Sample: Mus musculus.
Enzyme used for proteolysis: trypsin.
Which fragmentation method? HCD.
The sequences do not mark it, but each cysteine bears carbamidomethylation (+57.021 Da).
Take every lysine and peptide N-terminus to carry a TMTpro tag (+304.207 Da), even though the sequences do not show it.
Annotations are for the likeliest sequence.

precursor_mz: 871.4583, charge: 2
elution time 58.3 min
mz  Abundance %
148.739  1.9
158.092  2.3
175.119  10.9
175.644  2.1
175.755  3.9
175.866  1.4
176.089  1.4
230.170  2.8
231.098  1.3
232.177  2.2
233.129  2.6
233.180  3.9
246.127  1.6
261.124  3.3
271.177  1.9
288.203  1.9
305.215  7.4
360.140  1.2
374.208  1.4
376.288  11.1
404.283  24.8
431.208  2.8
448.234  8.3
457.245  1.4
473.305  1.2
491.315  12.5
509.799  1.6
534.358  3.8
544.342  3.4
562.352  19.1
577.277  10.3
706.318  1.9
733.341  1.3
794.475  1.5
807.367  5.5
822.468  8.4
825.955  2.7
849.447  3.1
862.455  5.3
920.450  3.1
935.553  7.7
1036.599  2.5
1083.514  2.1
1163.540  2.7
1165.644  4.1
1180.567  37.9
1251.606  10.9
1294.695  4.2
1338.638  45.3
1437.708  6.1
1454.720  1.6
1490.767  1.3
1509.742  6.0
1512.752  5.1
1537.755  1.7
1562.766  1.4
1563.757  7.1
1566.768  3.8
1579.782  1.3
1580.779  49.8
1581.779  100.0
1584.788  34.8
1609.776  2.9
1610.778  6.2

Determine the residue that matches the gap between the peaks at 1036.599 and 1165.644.
The gap is 129.045, which matches glutamate (E), residue mass 129.043.

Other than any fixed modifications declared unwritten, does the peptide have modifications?
No, none to report.

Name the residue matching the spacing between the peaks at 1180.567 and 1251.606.
Between the peaks lies a gap of 71.039, matching alanine (A), for which the residue mass is 71.037.

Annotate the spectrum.
mz,ion
158.092,y1-NH3
175.119,y1
231.098,internal TE
233.129,internal PY-CO
261.124,internal PY
271.177,y2-NH3
288.203,y2
305.215,intact tag
360.140,internal TEE
374.208,internal PYI
376.288,a1
404.283,b1
431.208,y3-NH3
448.234,y3
473.305,b2-H2O
491.315,b2
534.358,a3
544.342,b3-H2O
562.352,b3
577.277,y4
706.318,y5
733.341,internal PYITEE
794.475,a5
807.367,y6
822.468,b5
862.455,precursor-H2O^2
920.450,y7
935.553,b6
1036.599,b7
1083.514,y8
1163.540,y9-NH3
1165.644,b8
1180.567,y9
1251.606,y10
1294.695,b9
1338.638,y11
1454.720,b10

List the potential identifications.
VSAPYITEECLR
ID confidence: almost certain, 99%

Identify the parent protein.
Ubiquitin-protein ligase E3C (Ube3c, Q80U95), residues 386 to 397.

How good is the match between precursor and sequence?
Taking 871.4593 as the calculated m/z, the error equals -1.2 ppm.

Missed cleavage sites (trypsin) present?
Zero missed sites.